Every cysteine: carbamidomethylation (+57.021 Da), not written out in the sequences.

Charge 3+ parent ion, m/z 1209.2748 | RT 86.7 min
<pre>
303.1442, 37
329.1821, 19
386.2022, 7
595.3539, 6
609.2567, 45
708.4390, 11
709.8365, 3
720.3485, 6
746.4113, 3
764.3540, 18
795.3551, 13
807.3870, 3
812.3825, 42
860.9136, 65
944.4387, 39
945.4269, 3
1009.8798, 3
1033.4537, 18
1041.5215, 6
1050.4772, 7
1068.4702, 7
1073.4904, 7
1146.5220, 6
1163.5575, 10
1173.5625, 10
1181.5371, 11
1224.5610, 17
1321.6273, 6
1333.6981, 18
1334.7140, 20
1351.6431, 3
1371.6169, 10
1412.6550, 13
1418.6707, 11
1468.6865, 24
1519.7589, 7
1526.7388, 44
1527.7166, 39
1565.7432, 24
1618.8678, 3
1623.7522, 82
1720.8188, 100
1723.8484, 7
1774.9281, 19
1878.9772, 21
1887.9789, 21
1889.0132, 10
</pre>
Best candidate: LNTLGLLPTHASDWVSSLPPPQEVEHSGGGFVFH [fairly confident, 90%]
Chemical formula: C166H245N43O49; Monoisotopic mass: 3624.8001 Da; Precursor error: +0.7 ppm; Share of listed intensity explained: 55%; Bonds covered: 10 of 33; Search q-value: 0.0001; Protein: ER membrane protein complex subunit 4 (At5g10780, A0A654FZZ5); Organism: Arabidopsis thaliana; Residues whose order the peaks leave open: L1-T3, L4-D13, W14-V15, S16-L18, P20-V24, G28-V32, F33-H34
Peak assignments:
1720.8188: y16
1623.7522: y15
860.9136: y16^2
812.3825: y15^2
944.4387: y9
303.1442: y2
1887.9789: b18-H2O
329.1821: b3
1774.9281: b17-H2O
1333.6981: b13
708.4390: b7-NH3
1889.0132: b18-NH3
386.2022: NTLG internal
1073.4904: y10
595.3539: b6-NH3
720.3485: y7
807.3870: y8
1618.8678: b15

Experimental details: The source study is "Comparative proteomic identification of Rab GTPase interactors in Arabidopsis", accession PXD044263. Sample: Arabidopsis thaliana. Recorded for this sample: strain: Col-0; material: roots; treatment: naphthyl acetic acid; dose: 5 µM; time: 3 days after treatment (17 days growth); medium: 0.3x Murashige and Skoog, 1% sucrose, liquid; extract: anti-GFP co-immunoprecipitation of crosslinked microsomes. Digestion of the proteins employed trypsin. Spectra were acquired on Q Exactive.